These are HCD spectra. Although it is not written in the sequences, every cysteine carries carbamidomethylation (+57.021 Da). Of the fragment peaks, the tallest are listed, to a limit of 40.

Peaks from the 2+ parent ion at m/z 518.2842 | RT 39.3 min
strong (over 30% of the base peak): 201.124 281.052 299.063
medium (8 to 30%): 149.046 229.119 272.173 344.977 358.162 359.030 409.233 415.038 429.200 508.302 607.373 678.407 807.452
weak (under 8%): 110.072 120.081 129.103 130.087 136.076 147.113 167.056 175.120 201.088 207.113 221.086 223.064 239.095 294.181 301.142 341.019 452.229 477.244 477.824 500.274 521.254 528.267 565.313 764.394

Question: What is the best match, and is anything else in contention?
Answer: DIEAVVHPR
Confidence: secure
Next best: none in contention

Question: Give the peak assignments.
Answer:
imm(H): 110.072
y1: 175.120
int(EA): 201.088
a2: 201.124
b2: 229.119
y2: 272.173
b3: 358.162
y3: 409.233
b4: 429.200
a5: 500.274
y4: 508.302
b5: 528.267
y5: 607.373
y6: 678.407
b7: 764.394
y7: 807.452

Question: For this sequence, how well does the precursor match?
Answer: theoretical_mz=518.2827; error=+2.8 ppm.

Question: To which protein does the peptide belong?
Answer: A-kinase anchor protein 11 (AKAP11, Q9UKA4), residues 1305 to 1313.